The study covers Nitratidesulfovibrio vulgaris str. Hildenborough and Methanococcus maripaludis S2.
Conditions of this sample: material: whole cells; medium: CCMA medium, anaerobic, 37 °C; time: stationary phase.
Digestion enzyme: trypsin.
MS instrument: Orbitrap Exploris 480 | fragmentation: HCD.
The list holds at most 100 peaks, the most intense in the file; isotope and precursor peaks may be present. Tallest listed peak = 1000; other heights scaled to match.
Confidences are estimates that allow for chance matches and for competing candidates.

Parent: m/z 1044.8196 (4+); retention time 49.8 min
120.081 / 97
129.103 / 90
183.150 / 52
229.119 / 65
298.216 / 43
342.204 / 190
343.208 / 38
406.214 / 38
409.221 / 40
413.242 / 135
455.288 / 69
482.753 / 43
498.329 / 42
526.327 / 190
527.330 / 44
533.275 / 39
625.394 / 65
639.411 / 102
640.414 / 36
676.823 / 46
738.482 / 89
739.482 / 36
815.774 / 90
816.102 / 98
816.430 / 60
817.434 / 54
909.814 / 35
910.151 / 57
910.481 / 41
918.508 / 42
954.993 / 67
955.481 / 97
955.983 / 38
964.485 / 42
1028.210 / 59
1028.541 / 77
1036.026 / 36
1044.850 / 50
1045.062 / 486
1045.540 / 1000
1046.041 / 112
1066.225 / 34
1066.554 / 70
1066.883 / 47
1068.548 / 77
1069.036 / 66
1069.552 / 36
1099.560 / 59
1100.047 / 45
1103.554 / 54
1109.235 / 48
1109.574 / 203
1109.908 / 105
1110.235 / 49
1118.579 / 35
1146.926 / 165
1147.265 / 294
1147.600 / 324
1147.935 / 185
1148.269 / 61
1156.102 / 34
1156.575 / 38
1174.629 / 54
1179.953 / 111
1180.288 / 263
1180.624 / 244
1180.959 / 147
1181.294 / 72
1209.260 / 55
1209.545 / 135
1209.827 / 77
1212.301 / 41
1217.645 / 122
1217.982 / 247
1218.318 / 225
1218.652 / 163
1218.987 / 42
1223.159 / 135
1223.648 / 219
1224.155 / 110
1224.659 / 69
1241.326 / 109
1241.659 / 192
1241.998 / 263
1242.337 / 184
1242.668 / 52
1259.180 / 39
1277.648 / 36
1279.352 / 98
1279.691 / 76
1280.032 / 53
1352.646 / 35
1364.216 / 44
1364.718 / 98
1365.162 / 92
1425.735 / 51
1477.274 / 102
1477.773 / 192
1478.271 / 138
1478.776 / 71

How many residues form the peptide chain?
It has 39 residues.

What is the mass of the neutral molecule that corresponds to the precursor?
Multiplying (m/z − 1.00728) by 4 gives a neutral mass of 4175.249 Da.

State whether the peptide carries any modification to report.
No modification to report.

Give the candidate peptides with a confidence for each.
#1 LDILALVLEDKPEPNAPLVNIVLTKDGVRFDEAGDMAGK - 0.99

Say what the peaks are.
m/z 1147.600: y32+++ iso2
m/z 1147.265: y32+++ iso1
m/z 1180.288: y33+++ iso1
m/z 1241.998: y35+++ iso2
m/z 1217.982: y34+++ iso1
m/z 1180.624: y33+++ iso2
m/z 1218.318: y34+++ iso2
m/z 1109.574: y21-NH3++
m/z 1477.773: y28++ iso1
m/z 1241.659: y35+++ iso1
m/z 342.204: b3
m/z 526.327: b5
m/z 1147.935: y32+++ iso3
m/z 1242.337: y35+++ iso3
m/z 1146.926: y32+++
m/z 1218.652: y34+++ iso3
m/z 1180.959: y33+++ iso3
m/z 1478.271: y28++ iso2
m/z 413.242: internal-DILA
m/z 1223.159: y23++
m/z 1217.645: y34+++
m/z 1179.953: y33+++
m/z 1241.326: y35+++
m/z 1477.274: y28++
m/z 639.411: b6
m/z 1364.718: y26++ iso1
m/z 816.102: y23+++ iso1
m/z 120.081: imm F
m/z 129.103: y1-H2O
m/z 815.774: y23+++
m/z 738.482: b7
m/z 1068.548: y20++
m/z 1478.776: y28++ iso3
m/z 1066.554: y30+++ iso1
m/z 455.288: b4
m/z 954.993: y18++
m/z 229.119: b2
m/z 816.430: y23+++ iso2
m/z 910.151: y26+++ iso1
m/z 1174.629: y22++
m/z 1109.235: y31+++
m/z 1066.883: y30+++ iso2
m/z 676.823: y13++
m/z 1364.216: y26++
m/z 527.330: b5 iso1
m/z 298.216: internal-ILA
m/z 498.329: a5
m/z 910.481: y26+++ iso2
m/z 343.208: b3 iso1
m/z 406.214: y4
m/z 739.482: b7 iso1
m/z 640.414: b6 iso1
m/z 909.814: y26+++
m/z 1352.646: y13
m/z 1066.225: y30+++

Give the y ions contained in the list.
y4, y13, y18, y20, y22, y23, y26, y28, y30, y31, y32, y33, y34 and y35.